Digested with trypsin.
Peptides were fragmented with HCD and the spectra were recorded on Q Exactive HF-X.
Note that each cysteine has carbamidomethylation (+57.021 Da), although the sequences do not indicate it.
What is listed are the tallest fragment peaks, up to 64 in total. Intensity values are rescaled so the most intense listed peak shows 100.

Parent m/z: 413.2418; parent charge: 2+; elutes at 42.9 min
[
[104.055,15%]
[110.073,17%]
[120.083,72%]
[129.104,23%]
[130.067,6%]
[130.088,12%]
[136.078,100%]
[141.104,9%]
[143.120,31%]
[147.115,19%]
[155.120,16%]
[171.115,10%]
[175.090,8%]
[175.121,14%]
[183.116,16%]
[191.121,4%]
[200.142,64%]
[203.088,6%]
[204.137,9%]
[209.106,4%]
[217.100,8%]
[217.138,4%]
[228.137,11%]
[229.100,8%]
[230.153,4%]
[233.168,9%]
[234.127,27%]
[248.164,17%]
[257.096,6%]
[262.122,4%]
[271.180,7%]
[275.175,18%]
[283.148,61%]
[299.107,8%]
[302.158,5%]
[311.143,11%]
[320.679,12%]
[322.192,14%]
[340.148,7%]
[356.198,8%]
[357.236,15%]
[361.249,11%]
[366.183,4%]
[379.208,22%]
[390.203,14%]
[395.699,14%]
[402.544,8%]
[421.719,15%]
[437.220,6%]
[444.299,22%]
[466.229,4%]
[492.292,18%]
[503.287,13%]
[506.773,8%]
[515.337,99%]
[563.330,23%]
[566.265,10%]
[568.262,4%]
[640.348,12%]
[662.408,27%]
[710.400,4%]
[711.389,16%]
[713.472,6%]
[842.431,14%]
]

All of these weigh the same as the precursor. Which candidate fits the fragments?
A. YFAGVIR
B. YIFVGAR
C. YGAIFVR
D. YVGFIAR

Candidate A. Looking at matched b and y ions, we get 5 for A, 2 for B, 2 for C and 3 for D.

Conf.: fairly high, 95%
Assigned peaks: y1 +R = 175.12, y4 +GVI = 444.30, y5 +A = 515.34, y6 +F = 662.41, b2 +YF = 311.14, y2-NH3 = 271.18, a2 = 283.15, imm F = 120.08, imm Y = 136.08
Apparently also in the isolation window: NIGIMAHIDAGK, 3+, precursor 413.89. Ions: y1 = 147.12, y2 = 204.14, b2 = 228.14, y3 = 275.18, y4 = 390.20, y5 = 503.29, y6 = 640.35, y7 = 711.39, y8 = 842.43